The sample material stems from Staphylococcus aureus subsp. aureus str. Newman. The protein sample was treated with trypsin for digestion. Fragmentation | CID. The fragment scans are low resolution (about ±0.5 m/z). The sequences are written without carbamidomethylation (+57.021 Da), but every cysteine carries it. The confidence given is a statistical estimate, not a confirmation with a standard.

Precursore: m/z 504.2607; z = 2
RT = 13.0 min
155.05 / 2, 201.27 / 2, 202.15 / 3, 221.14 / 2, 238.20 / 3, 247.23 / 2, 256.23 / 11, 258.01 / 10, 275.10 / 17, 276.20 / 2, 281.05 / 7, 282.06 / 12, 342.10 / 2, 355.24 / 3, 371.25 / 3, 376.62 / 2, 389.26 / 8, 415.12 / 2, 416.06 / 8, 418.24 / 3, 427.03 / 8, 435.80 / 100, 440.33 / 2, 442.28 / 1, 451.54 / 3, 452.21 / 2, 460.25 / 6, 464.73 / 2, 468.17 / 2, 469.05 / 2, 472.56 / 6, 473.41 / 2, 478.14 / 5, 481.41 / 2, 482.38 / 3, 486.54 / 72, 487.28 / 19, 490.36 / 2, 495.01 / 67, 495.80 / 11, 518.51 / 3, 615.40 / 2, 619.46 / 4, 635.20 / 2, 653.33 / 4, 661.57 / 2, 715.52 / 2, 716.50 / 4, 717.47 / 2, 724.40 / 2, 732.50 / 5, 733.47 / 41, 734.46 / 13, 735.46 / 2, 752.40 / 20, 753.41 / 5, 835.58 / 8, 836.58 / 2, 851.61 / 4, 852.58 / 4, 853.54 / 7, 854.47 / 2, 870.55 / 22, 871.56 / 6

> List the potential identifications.
* HHNTYVTK(+8) (confident)

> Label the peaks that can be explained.
155.05 (y(1)) | 238.20 (y(2)-H2O) | 256.23 (y(2)) | 275.10 (b(2)) | 355.24 (y(3)) | 371.25 (b(3)-H2O) | 389.26 (b(3)) | 435.80 (y(7)++) | 490.36 (b(4)) | 495.01 (parent-H2O++) | 518.51 (y(4)) | 619.46 (y(5)) | 653.33 (b(5)) | 716.50 (y(6)-NH3) | 717.47 (y(6)-NH3 13C) | 724.40 (a(6)) | 733.47 (y(6)) | 734.46 (y(6) 13C) | 752.40 (b(6)) | 753.41 (b(6) 13C) | 835.58 (b(7)-H2O) | 870.55 (y(7)) | 871.56 (y(7) 13C)

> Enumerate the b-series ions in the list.
b2, b3, b4, b5 and b6.

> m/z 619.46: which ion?
m/z 619.46 is y(5): the last 5 residues (TYVTK), charge 1+.

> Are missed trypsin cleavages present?
Missed cleavages: none.